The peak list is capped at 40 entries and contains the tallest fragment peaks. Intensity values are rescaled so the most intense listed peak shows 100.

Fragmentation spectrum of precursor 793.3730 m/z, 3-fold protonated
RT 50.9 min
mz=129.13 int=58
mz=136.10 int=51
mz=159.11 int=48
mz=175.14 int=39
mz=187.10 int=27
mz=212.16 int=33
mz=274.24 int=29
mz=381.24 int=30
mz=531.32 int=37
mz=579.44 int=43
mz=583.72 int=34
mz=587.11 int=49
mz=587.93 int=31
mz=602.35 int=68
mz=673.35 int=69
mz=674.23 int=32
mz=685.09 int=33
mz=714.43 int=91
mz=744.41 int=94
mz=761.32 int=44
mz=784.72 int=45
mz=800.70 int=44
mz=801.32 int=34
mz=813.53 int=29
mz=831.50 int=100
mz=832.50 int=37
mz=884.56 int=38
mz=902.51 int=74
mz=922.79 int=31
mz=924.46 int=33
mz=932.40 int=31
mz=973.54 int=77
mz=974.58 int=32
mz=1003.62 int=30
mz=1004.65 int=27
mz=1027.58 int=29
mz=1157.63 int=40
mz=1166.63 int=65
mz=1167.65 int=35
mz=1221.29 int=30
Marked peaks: 175.14 y1 +R, 274.24 y2 +V, 531.32 y4 +QE, 602.35 y5 +A, 673.35 y6 +A, 744.41 y7 +A, 831.50 y8 +S, 902.51 y9 +A, 973.54 y10 +A, 1157.63 y12 +PS, 579.44 y12(2+), 685.09 y14(2+) +PN, 187.10 b2 +SV, 924.46 b21(2+), 813.53 y8-H2O, 159.11 a2, 674.23 y6+i, 832.50 y8+i, 974.58 y10+i
Shortlist:
1. SVCPGTSGFSSPNPSAASAAAQEVR	99%
PTMs: none
Calculated mass: 2377.0968 Da
Share of listed intensity explained: 52%
Source protein: Cullin-4B (Cul4b, A2A432)
Organism: Mus musculus
Observed mass: 2377.097 Da
Stretches of unproven order: S1-V2, C3-S11, P12-N13, P14-S15, Q22-E23

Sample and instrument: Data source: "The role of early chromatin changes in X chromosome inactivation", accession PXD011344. Organism(s): Mus musculus. Sample conditions: strain: TX1072 female embryonic stem cell line or derived clone; material: embryonic stem cell nuclear extract; extract: anti-FLAG immunoprecipitation, on-bead digest. Digestion was done with trypsin. Spectra from Orbitrap Fusion, fragmentation method HCD. The fragment scans are low resolution (about ±0.5 m/z).